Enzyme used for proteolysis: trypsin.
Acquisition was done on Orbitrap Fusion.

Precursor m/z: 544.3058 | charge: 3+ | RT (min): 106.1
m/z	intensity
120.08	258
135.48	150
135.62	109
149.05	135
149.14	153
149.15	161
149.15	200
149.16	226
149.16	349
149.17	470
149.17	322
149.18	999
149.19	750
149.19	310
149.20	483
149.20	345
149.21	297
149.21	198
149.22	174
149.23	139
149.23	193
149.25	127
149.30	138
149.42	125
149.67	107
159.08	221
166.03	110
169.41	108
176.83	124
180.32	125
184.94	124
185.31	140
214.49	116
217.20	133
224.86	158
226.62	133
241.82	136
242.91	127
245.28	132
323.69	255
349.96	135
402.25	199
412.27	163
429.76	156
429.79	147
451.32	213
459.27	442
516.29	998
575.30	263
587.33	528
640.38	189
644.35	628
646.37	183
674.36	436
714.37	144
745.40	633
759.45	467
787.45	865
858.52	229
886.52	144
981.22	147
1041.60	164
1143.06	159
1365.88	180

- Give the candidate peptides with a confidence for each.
  1) FDGRVVLVTGAGGGLGR [99%]

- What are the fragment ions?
  Imm-F 120.08
y4 402.25
int. GRVV 412.27
y5 459.27
y6 516.29
b5 575.30
y7 587.33
y8 644.35
a6 646.37
b6 674.36
y9 745.40
a7 759.45
b7 787.45
a8 858.52
b8 886.52

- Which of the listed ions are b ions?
  b5, b6, b7 and b8.